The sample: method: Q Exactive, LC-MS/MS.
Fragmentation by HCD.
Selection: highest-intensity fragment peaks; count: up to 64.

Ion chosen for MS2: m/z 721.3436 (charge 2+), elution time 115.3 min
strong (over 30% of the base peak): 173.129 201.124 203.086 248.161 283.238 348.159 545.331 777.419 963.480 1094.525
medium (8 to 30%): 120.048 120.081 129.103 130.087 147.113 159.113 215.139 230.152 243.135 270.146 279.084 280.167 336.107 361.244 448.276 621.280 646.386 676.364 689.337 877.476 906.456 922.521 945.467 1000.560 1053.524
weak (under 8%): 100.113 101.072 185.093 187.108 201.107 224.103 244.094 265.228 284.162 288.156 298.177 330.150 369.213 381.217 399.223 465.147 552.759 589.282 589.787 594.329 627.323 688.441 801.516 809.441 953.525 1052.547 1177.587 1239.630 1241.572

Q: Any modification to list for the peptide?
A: Yes, report oxidation on M3.

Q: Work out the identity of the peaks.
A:
y1	147.113
y2	248.161
y3	361.244
y4	448.276
y5	545.331
y6	676.364
y7	777.419
y8	906.456
y9	963.480
y10	1094.525
y11	1241.572
y11^2	621.280
b2	201.124
b3	348.159
y1-18	129.103
y1-17	130.087
y2-18	230.152
y9-18	945.467
y11-64^2	589.282
b3-64	284.162
b3-18	330.150
a2	173.129
prec-64^2	689.337
PS internal	185.093
IT internal	215.139
M[Oxidation]M internal	279.084
PSI-18 internal	280.167
PSI internal	298.177
M[Oxidation]MG internal	336.107
PSIT internal	399.223
M[Oxidation]MGE internal	465.147
y11-64^2 13C	589.787

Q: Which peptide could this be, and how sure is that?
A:
* SLM[Oxidation]MGETMPSITK (firm)

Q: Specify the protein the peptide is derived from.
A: Methylmalonate-semialdehyde/malonate-semialdehyde dehydrogenase [acylating], mitochondrial (ALDH6A1, Q02252), residues 153 to 165.

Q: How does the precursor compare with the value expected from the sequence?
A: Theoretical m/z = 721.3404, thus error = +4.4 ppm.